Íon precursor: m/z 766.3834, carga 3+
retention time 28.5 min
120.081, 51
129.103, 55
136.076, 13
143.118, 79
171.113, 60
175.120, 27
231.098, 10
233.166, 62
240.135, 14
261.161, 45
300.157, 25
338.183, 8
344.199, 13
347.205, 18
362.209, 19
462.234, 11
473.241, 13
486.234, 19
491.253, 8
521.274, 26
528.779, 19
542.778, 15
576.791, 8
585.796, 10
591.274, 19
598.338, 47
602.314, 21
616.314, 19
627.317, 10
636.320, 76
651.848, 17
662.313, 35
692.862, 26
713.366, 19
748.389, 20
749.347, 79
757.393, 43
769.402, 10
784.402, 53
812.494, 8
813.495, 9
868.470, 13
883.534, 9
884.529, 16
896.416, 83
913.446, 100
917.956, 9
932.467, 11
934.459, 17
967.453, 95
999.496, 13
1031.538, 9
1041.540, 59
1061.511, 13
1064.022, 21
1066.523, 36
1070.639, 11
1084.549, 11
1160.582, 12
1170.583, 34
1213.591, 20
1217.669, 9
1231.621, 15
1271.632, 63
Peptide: AVEYAKDHGLFVAFSAEDATR
Reliability: very strong
Also possible: nothing close
Mods: none | Chemical formula: C103H153N27O33 | Monoisotopic mass: 2296.1124 Da | Mass error: +6.9 ppm | Backbone bonds with an ion: 14 of 20 | Taxon: Methanococcus maripaludis | Neutral mass: 2296.128 Da | Stretches of unproven order: A1-V2, A5-G9, A19-T20
Annotation:
immonium F: 120.081
immonium Y: 136.076
a2: 143.118
b2: 171.113
y1: 175.120
b3: 300.157
y3: 347.205
y4: 462.234
b9++: 486.234
b10++: 542.778
y5: 591.274
b11++: 616.314
y6: 662.313
y7: 749.347
y8: 896.416
y17++: 917.956
y9: 967.453
y18++: 999.496
y19++: 1064.022
y10: 1066.523
b10: 1084.549
y11: 1213.591
b11: 1231.621
Probable co-eluting peptide: FLTEKEADFLYR/2 at m/z 766.40, with b2 261.161, y2 338.183, b3 362.209, b4 491.253, y4 598.338, y5 713.366, b6 748.389, y6 784.402, y7 913.446, b8 934.459, y8 1041.540, y9 1170.583, y10 1271.632

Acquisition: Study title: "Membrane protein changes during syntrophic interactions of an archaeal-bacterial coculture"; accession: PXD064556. Species listed for the study: Nitratidesulfovibrio vulgaris str. Hildenborough and Methanococcus maripaludis S2. The sample: material: whole cells; medium: CCMA medium, anaerobic, 37 °C; time: stationary phase. Proteolytic enzyme: trypsin. The peptide ions were fragmented by HCD; the mass spectrometer was Orbitrap Exploris 480.